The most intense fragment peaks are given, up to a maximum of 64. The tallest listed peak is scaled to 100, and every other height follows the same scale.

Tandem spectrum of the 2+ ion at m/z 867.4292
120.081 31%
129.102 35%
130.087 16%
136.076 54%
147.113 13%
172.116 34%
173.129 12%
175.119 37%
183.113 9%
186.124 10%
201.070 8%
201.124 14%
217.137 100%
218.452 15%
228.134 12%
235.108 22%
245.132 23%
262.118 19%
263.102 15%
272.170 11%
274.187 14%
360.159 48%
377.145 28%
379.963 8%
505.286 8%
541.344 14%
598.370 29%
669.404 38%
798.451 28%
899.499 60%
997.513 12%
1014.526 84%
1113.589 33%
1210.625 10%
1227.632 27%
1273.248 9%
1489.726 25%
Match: MIDFNVDTEAGPAVVR
ID confidence: very strong
Molecular formula: C75H120N20O25S; Calculated mass: 1732.8454 Da; Precursor mass error: -0.9 ppm; Cleavages seen: 12 of 15; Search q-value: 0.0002; Protein match: Elongation of fatty acids protein (KXV57_003477, A0A8H4HZ22); Protein's organism: Aspergillus fumigatus; Observed mass: 1732.844 Da; Order taken from the database: M1-I2, P12-V14
Fragment assignments:
120.081,imm(F)
175.119,y1
217.137,a2
235.108,int DF-CO
245.132,b2
262.118,int FN
263.102,int DF
274.187,y2
360.159,b3
377.145,int DFN
541.344,y5
598.370,y6
669.404,y7
798.451,y8
899.499,y9
1014.526,y10
1113.589,y11
1227.632,y12
1489.726,y14

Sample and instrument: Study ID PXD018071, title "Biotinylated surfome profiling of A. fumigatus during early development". The analysed material came from Aspergillus fumigatus CEA10. Surface biotinylation, bead disruption, PBS then SDS extraction, streptavidin enrichment, trypsin/Lys-C digestion, nanoLC Q Exactive HF data-dependent MS2 (Top15), two analytical replicates. Sample conditions: strain: CEA10; extract: SDS buffer extract. The digest was prepared with trypsin. The experiment used Q Exactive HF as its mass spectrometer.